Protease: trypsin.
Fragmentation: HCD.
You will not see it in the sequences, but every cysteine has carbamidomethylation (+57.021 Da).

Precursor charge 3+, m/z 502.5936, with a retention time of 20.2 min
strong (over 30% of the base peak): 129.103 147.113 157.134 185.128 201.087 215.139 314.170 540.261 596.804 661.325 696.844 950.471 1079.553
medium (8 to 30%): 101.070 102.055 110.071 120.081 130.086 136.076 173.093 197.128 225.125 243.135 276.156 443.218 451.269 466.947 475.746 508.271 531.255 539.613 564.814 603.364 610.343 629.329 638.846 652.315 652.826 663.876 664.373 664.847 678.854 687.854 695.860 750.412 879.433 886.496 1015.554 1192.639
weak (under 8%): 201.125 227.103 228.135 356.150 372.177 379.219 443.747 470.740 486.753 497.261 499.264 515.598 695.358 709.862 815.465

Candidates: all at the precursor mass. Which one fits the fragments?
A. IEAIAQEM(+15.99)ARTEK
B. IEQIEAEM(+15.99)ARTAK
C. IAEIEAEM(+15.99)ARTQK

C = IAEIEAEM(+15.99)ARTQK. b and y ions that find a matching peak: 7 for A, 3 for B and 11 for C.

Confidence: 99%
Assigned peaks:
m/z 101.07: immonium Q
m/z 102.06: immonium E
m/z 129.10: y1-H2O
m/z 130.09: y1-NH3
m/z 147.11: y1
m/z 157.13: a2
m/z 173.09: internal AE-CO
m/z 185.13: b2
m/z 201.09: internal AE
m/z 215.14: internal EI-CO
m/z 225.13: internal EI-H2O
m/z 243.14: internal EI
m/z 314.17: b3
m/z 372.18: internal EIE
m/z 475.75: y8^2+
m/z 531.26: y9-H2O^2+
m/z 540.26: y9^2+
m/z 596.80: y10^2+
m/z 603.36: y5
m/z 629.33: y11-CH4SO^2+
m/z 652.32: y11-H2O^2+
m/z 661.33: y11^2+
m/z 664.85: y12-CH4SO^2+
m/z 696.84: y12^2+
m/z 879.43: y7
m/z 950.47: y8